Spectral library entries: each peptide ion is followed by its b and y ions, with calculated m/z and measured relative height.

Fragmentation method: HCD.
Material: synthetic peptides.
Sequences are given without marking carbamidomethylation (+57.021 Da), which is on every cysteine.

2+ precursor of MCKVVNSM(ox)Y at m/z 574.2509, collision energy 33
- 182.081 (59) <y1>,
- 292.078 (100) <b2>,
- 329.117 (49) <y2>,
- 410.196 (20) <b7 2+>,
- 416.149 (34) <y3>,
- 420.173 (32) <b3>,
- 428.715 (9) <y7 2+>,
- 483.714 (5) <b8 2+>,
- 519.242 (84) <b4>,
- 530.192 (11) <y4>,
- 618.310 (54) <b5>,
- 629.260 (4) <y5>,
- 732.353 (15) <b6>,
- 819.385 (23) <b7>,
- 856.423 (28) <y7>,
- 966.421 (10) <b8>,
- 1016.454 (29) <y8>

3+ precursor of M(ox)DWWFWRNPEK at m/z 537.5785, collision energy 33
- 147.113 (65) <y1>,
- 187.108 (2) <y3 2+>,
- 263.070 (25) <b2>,
- 276.155 (3) <y2>,
- 322.180 (7) <y5 2+>,
- 373.208 (21) <y3>,
- 415.219 (24) <y6 2+>,
- 449.149 (19) <b3>,
- 487.251 (7) <y4>,
- 488.754 (61) <y7 2+>,
- 581.793 (100) <y8 2+>,
- 619.764 (3) <b8 2+>,
- 643.352 (19) <y5>,
- 674.833 (43) <y9 2+>,
- 732.346 (31) <y10 2+>,
- 829.432 (34) <y6>,
- 976.500 (38) <y7>,
- 1162.579 (8) <y8>

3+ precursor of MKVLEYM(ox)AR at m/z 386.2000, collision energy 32
- 175.119 (82) <y1>,
- 197.099 (3) <y3 2+>,
- 246.156 (100) <y2>,
- 260.143 (21) <b2>,
- 278.631 (6) <y4 2+>,
- 359.211 (25) <b3>,
- 393.191 (78) <y3>,
- 472.295 (9) <b4>,
- 513.276 (4) <y8 2+>,
- 556.255 (39) <y4>,
- 601.338 (10) <b5>,
- 685.297 (15) <y5>,
- 764.401 (2) <b6>,
- 798.381 (13) <y6>,
- 897.450 (5) <y7>

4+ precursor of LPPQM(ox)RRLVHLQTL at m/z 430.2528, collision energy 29
- 132.102 (45) <y1>,
- 211.144 (13) <b2>,
- 233.150 (48) <y2>,
- 361.208 (2) <y3>,
- 415.573 (16) <b10 3+>,
- 448.250 (2) <b7 2+>,
- 453.268 (2) <b11 3+>,
- 470.938 (4) <y11 3+>,
- 474.292 (2) <y4>,
- 495.954 (17) <b12 3+>,
- 503.289 (14) <y12 3+>,
- 529.636 (26) <b13 3+>,
- 535.640 (33) <y13 3+>,
- 554.326 (3) <b9 2+>,
- 622.856 (100) <b10 2+>,
- 679.398 (34) <b11 2+>,
- 743.427 (6) <b12 2+>,
- 754.430 (5) <y12 2+>

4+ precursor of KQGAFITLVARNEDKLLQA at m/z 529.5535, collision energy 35
- 218.114 (28) <y2>,
- 257.161 (5) <b2>,
- 266.648 (2) <b5 2+>,
- 323.190 (1) <b6 2+>,
- 331.198 (11) <y3>,
- 344.205 (1) <y6 2+>,
- 373.713 (12) <b7 2+>,
- 385.219 (16) <b4>,
- 430.255 (1) <b8 2+>,
- 444.282 (1) <y4>,
- 457.265 (2) <y12 3+>,
- 490.947 (1) <y13 3+>,
- 532.288 (100) <b5>,
- 543.799 (3) <y9 2+>,
- 572.377 (2) <y5>,
- 579.317 (34) <y10 2+>,
- 620.351 (15) <y17 3+>,
- 628.852 (79) <y11 2+>,
- 645.372 (39) <b6>,
- 650.380 (1) <b12 2+>,
- 685.394 (39) <y12 2+>,
- 687.404 (2) <y6>,
- 714.902 (1) <b13 2+>,
- 735.917 (42) <y13 2+>,
- 746.420 (16) <b7>,
- 772.415 (2) <b14 2+>,
- 792.459 (2) <y14 2+>,
- 859.504 (4) <b8>,
- 1157.627 (1) <y10>

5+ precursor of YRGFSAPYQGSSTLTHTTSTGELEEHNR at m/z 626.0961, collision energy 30
- 175.119 (9) <y1>,
- 213.614 (2) <y3 2+>,
- 289.162 (7) <y2>,
- 320.172 (3) <b2>,
- 341.669 (2) <b6 2+>,
- 342.657 (3) <y5 2+>,
- 390.195 (21) <b7 2+>,
- 399.199 (11) <y6 2+>,
- 426.221 (17) <y3>,
- 471.727 (2) <b8 2+>,
- 492.231 (6) <y8 2+>,
- 504.234 (4) <y13 3+>,
- 537.917 (3) <y14 3+>,
- 542.755 (6) <y9 2+>,
- 555.263 (22) <y4>,
- 564.267 (2) <b10 2+>,
- 585.281 (2) <b16 3+>,
- 586.271 (4) <y10 2+>,
- 607.783 (7) <b11 2+>,
- 609.294 (7) <y16 3+>,
- 611.294 (13) <b5>,
- 636.794 (5) <y11 2+>,
- 638.305 (6) <y17 3+>,
- 667.315 (5) <y18 3+>,
- 682.331 (100) <b6>,
- 684.306 (35) <y5>,
- 686.323 (17) <y19 3+>,
- 687.318 (13) <y12 2+>,
- 734.347 (3) <b21 3+>,
- 755.848 (11) <y13 2+>,
- 758.365 (2) <b14 2+>,
- 779.383 (4) <b7>,
- 797.390 (19) <y6>,
- 806.372 (14) <y14 2+>,
- 839.393 (2) <y23 3+>,
- 862.914 (4) <y15 2+>,
- 913.437 (4) <y16 2+>,
- 926.433 (6) <y7>,
- 942.447 (17) <b8>,
- 956.953 (4) <y17 2+>,
- 983.454 (11) <y8>,
- 1000.469 (5) <y18 2+>,
- 1028.980 (8) <y19 2+>,
- 1084.502 (8) <y9>,
- 1171.534 (5) <y10>,
- 1272.582 (6) <y11>,
- 1373.629 (5) <y12>

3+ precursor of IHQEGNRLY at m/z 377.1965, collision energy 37
- 182.081 (35) <y1>,
- 190.108 (1) <b3 2+>,
- 251.150 (100) <b2>,
- 254.629 (1) <b4 2+>,
- 295.165 (5) <y2>,
- 340.162 (1) <b6 2+>,
- 379.209 (36) <b3>,
- 418.212 (5) <b7 2+>,
- 451.266 (19) <y3>,
- 508.251 (2) <b4>,
- 508.749 (1) <y8 2+>,
- 565.309 (22) <y4>,
- 622.331 (13) <y5>,
- 679.316 (1) <b6>,
- 751.373 (2) <y6>,
- 879.432 (3) <y7>

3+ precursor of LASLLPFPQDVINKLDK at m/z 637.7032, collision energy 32
- 147.113 (4) <y1>,
- 185.128 (28) <b2>,
- 262.140 (6) <y2>,
- 272.160 (22) <b3>,
- 375.224 (5) <y3>,
- 385.245 (12) <b4>,
- 415.261 (1) <y7 2+>,
- 472.774 (1) <y8 2+>,
- 498.329 (3) <b5>,
- 503.319 (3) <y4>,
- 536.803 (3) <y9 2+>,
- 585.330 (100) <y10 2+>,
- 617.362 (6) <y5>,
- 658.864 (15) <y11 2+>,
- 707.390 (59) <y12 2+>,
- 730.446 (7) <y6>,
- 763.932 (22) <y13 2+>,
- 820.475 (1) <y14 2+>,
- 829.514 (6) <y7>,
- 863.991 (6) <y15 2+>,
- 899.509 (2) <y16 2+>,
- 944.541 (10) <y8>,
- 1072.600 (4) <y9>,
- 1082.588 (1) <b10>,
- 1169.652 (36) <y10>,
- 1316.721 (3) <y11>,
- 1413.774 (14) <y12>

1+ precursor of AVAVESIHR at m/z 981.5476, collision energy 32
- 175.119 (79) <y1>,
- 312.178 (10) <y2>,
- 425.262 (8) <y3>,
- 470.261 (8) <b5>,
- 512.294 (100) <y4>,
- 670.377 (8) <b7>,
- 807.436 (38) <b8>

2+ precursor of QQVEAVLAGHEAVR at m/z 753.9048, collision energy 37
- 175.119 (35) <y1>,
- 257.124 (31) <b2>,
- 345.224 (24) <y3>,
- 356.193 (10) <b3>,
- 474.267 (3) <y4>,
- 611.326 (13) <y5>,
- 668.347 (54) <y6>,
- 739.385 (80) <y7>,
- 852.469 (100) <y8>,
- 951.537 (64) <y9>,
- 1022.574 (75) <y10>,
- 1151.617 (82) <y11>,
- 1250.685 (70) <y12>

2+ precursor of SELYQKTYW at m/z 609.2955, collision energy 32
- 205.097 (79) <y1>,
- 217.082 (100) <b2>,
- 330.166 (23) <b3>,
- 368.160 (13) <y2>,
- 597.303 (21) <y4>,
- 621.288 (4) <b5>,
- 725.362 (15) <y5>,
- 749.383 (2) <b6>,
- 850.430 (9) <b7>,
- 888.425 (21) <y6>,
- 1001.509 (9) <y7>

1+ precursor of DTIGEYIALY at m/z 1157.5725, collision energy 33
- 182.081 (11) <y1>,
- 217.082 (32) <b2>,
- 295.165 (26) <y2>,
- 330.166 (35) <b3>,
- 387.187 (61) <b4>,
- 516.230 (100) <b5>,
- 679.293 (78) <b6>,
- 792.377 (21) <b7>,
- 863.415 (26) <b8>

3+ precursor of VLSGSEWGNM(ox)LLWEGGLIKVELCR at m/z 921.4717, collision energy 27
- 175.119 (15) <y1>,
- 213.160 (89) <b2>,
- 300.192 (28) <b3>,
- 335.150 (4) <y2>,
- 357.213 (7) <b4>,
- 402.723 (4) <y6 2+>,
- 444.245 (7) <b5>,
- 448.234 (11) <y3>,
- 572.829 (18) <y10 2+>,
- 573.288 (16) <b6>,
- 577.276 (23) <y4>,
- 637.350 (24) <y11 2+>,
- 676.345 (24) <y5>,
- 730.390 (40) <y12 2+>,
- 759.367 (13) <b7>,
- 786.932 (28) <y13 2+>,
- 804.440 (36) <y6>,
- 816.389 (12) <b8>,
- 843.474 (20) <y14 2+>,
- 916.992 (13) <y15 2+>,
- 974.013 (15) <y16 2+>,
- 1002.524 (100) <y17 2+>,
- 1077.467 (5) <b10>,
- 1095.564 (63) <y18 2+>,
- 1144.651 (29) <y10>,
- 1160.085 (18) <y19 2+>,
- 1203.601 (10) <y20 2+>,
- 1232.112 (5) <y21 2+>,
- 1273.693 (23) <y11>,
- 1275.628 (56) <y22 2+>,
- 1459.773 (32) <y12>,
- 1572.857 (10) <y13>